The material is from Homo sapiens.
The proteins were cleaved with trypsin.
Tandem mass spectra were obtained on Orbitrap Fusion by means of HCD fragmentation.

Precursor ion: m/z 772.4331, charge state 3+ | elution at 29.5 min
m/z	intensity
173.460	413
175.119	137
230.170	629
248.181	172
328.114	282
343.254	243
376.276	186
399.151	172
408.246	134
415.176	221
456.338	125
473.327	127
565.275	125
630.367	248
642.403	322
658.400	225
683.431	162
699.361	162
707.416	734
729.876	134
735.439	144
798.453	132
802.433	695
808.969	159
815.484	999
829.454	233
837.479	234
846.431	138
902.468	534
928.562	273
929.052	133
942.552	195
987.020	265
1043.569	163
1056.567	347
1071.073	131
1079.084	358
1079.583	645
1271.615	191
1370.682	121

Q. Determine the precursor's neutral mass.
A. Evaluating 3 × (m/z − 1.00728) gives 2314.277 Da.

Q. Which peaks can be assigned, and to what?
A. y1 +R (175.12), y6 (699.36), y7 +F (846.43), y9 +PL (1056.57), y10 2+ +K(+229.16) (707.42), y12 2+ +ED (829.45), y15 2+ +LSD (987.02), b1 +(+229.16)-I (343.25), b2 +L (456.34), b4 +SD (658.40), b6 +ED (902.47), b7 2+ +K(+229.16) (630.37), b9 2+ +PL (735.44), b10 2+ +F (808.97), b11 2+ +G (837.48), b13 2+ +PL (942.55), y3-NH3 (415.18), DK(+229.16)PL internal (683.43), intact tag (230.17)

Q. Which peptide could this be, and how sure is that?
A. {"(+229.16)-ILSDEDK(+229.16)PLFGPLPC(+57.02)R": 0.99}

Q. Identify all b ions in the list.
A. b1, b2, b4, b6, b7, b9, b10, b11 and b13.

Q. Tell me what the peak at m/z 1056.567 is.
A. The ion at m/z 1056.567 is y9, corresponding to the last 9 residues (PLFGPLPCR), charge 1+.

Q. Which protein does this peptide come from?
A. E3 ubiquitin-protein ligase UBR2 (UBR2, Q8IWV8), residues 1346 to 1361.